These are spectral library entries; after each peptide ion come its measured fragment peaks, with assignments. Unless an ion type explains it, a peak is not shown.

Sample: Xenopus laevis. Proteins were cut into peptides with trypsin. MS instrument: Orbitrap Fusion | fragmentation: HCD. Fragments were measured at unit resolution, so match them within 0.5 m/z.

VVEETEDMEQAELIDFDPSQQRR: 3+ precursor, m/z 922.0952
171.09 65 a2
199.17 43 b2
328.27 13 b3
386.29 43 y6++
457.13 12 b4
575.11 21 y9++
687.90 16 y11++
771.32 66 y6
788.02 20 y13++
916.57 28 y15++
982.15 38 y16++
1039.66 58 y17++
1104.08 39 y18++
1154.75 63 y19++
1219.22 56 y20++
1283.77 100 y21++
Assignment confidence: 99%

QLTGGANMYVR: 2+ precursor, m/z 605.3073
175.14 32 y1
214.12 43 a2
224.16 12 b2-H2O
242.19 28 b2
325.10 11 b3-H2O
343.28 14 b3
372.22 10 a4
437.27 14 y3
541.36 14 y10++
568.36 20 y4
596.19 41 precursor-H2O++
682.30 19 y5
753.28 9 y6
810.37 23 y7
811.38 14 y7 iso1
867.34 40 y8
950.42 13 y9-H2O
968.43 100 y9
969.35 30 y9 iso1
1007.40 6 a10
1081.42 9 y10
1082.55 8 y10 iso1
Assignment confidence: 99%

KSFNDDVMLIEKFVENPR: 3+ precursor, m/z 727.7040
272.15 18 y2
369.13 19 y3-NH3
386.09 26 y3
445.33 16 y7++
515.24 40 y4
566.49 15 y9++
614.24 47 y5
615.25 23 y5 iso1
722.01 29 precursor-H2O+++
761.32 100 y6
762.35 58 y6 iso1
795.86 20 y13++
806.28 25 b7
889.34 47 y7
890.41 33 y7 iso1
937.27 45 b8
938.39 22 b8 iso1
983.74 21 y16++
1018.42 67 y8
1019.40 41 y8 iso1
1027.47 66 y17++
1050.45 32 b9
1131.56 34 y9
1132.53 26 y9 iso1
1163.53 19 b10
1164.53 16 b10 iso1
1244.68 13 y10
Assignment confidence: 99%